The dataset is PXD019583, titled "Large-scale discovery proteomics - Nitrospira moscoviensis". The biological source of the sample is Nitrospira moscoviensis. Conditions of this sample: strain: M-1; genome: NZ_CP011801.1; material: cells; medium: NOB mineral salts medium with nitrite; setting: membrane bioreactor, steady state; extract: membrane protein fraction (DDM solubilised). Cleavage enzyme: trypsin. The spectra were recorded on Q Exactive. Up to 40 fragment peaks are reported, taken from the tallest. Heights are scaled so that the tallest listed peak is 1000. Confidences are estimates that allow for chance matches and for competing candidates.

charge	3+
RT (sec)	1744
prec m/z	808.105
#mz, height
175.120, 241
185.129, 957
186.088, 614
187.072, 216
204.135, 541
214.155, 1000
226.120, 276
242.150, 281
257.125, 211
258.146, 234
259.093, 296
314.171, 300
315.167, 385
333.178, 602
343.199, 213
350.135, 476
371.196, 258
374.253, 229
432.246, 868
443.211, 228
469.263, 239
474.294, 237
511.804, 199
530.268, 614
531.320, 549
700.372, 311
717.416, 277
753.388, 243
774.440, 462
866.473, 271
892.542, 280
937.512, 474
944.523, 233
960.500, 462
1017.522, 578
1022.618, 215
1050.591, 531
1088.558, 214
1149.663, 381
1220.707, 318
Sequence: ALEEPIRQIVANAGGEGSVVVEK(cam), probability 65%; else ALEEPIRQIVANAGGEGSVVVE(cam)K, probability 10%
Measured neutral mass: 2421.293 Da
Assignments, taking the likeliest candidate: 185.129 -> b(2) | 186.088 -> AN internal | 187.072 -> GE internal | 204.135 -> y(1) | 214.155 -> QI-CO internal | 242.150 -> QI internal | 257.125 -> ANA internal | 259.093 -> EE internal | 314.171 -> b(3) | 315.167 -> y(2)-H2O | 333.178 -> y(2) | 343.199 -> GSVV internal | 432.246 -> y(3) | 443.211 -> b(4) | 469.263 -> b(8)(2+) | 531.320 -> y(4) | 717.416 -> y(6) | 774.440 -> y(7) | 937.512 -> b(8) | 960.500 -> y(9) | 1017.522 -> y(10) | 1050.591 -> b(9) | 1088.558 -> y(11) | 1149.663 -> b(10) | 1220.707 -> b(11)